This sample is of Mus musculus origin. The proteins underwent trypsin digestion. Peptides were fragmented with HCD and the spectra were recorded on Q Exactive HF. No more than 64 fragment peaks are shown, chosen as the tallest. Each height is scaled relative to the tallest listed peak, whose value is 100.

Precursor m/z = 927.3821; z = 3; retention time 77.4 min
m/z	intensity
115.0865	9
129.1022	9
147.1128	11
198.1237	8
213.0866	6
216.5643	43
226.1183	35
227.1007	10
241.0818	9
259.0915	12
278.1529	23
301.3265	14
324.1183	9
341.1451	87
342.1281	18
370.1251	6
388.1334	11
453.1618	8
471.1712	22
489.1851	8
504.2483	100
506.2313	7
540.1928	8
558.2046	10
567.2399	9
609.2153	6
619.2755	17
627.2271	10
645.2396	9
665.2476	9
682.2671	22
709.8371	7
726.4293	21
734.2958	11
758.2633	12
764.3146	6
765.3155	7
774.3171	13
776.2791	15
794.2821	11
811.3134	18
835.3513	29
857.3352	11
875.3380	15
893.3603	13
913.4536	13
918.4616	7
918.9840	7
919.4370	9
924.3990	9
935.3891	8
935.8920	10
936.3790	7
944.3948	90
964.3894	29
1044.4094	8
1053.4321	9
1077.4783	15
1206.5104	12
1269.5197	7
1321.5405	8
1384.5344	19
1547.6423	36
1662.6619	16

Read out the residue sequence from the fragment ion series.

Precursor neutral mass is 2779.124 Da (m/z 927.3821, charge state 3+).

y series read C-terminus first; origin at water plus a proton (19.018):
y1 147.1128: +128.0950 = K
y2 278.1529: +131.0401 = M
y4 504.2483: +226.0954 = maybe E + P; order not shown
y5 619.2755: +115.0272 = D
y6 734.2958: +115.0203 = D
y7 835.3513: +101.0555 = T
y8 964.3894: +129.0381 = E
y9 1077.4783: +113.0889 = L/I
y10 1206.5104: +129.0321 = E
y11 1321.5405: +115.0301 = D
y13 1547.6423: +226.1018 = maybe E + P; order not shown
y14 1662.6619: +115.0196 = D
Remaining mass between the last y ion and MH+: 1117.47 = a gap of unknown composition

b ladder from the N-terminus, baseline proton = 1.007:
b2 259.0915: +258.0842 = a gap consistent with E + E
b3 388.1334: +129.0419 = E
b4 489.1851: +101.0517 = T
b ion 794.2821: +305.0970 = a gap of unknown composition
b ion 893.3603: +99.0782 = V

Between the cleavages of b 893.3603 and y 1662.6619, by the precursor mass: 225.12 = maybe P + Q; order not shown

From these steps alone: [258.0842]ET[305.0970]V[225.12]D[226.1018]DELETDD[226.0954]MK. Each L may be isoleucine.

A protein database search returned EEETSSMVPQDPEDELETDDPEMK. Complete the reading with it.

Gap 258.0842 -> EE (258.085)
Gap 305.0970 -> SSM (305.105)
Gap 225.12 -> PQ (225.111)
Gap 226.1018 -> PE (226.095)
Gap 226.0954 -> PE (226.095)
Peptide mass: 2779.121 Da (calculated).

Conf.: 99%
Peak identities:
y1-18: 129.10
y1: 147.11
int(PQ-28): 198.12
int(DP): 213.09
int(PQ): 226.12
int(PE): 227.10
b2-18: 241.08
b2: 259.09
y2: 278.15
int(DPE-18): 324.12
int(PQD): 341.15
int(DPE): 342.13
b3-18: 370.13
b3: 388.13
b4-18: 471.17
b4: 489.19
y4: 504.25
b5-18: 558.20
int(PQDPE): 567.24
y5: 619.28
b6-18: 645.24
int(PQDPED): 682.27
y6: 734.30
y13-18^2+: 765.32
y13^2+: 774.32
b7-18: 776.28
b7: 794.28
y7: 835.35
b8-18: 875.34
b8: 893.36
y16-18^2+: 935.39
y16-17^2+: 935.89
y16^2+: 944.39
y8: 964.39
y9: 1077.48
y10: 1206.51
y11: 1321.54
y13: 1547.64
y14: 1662.66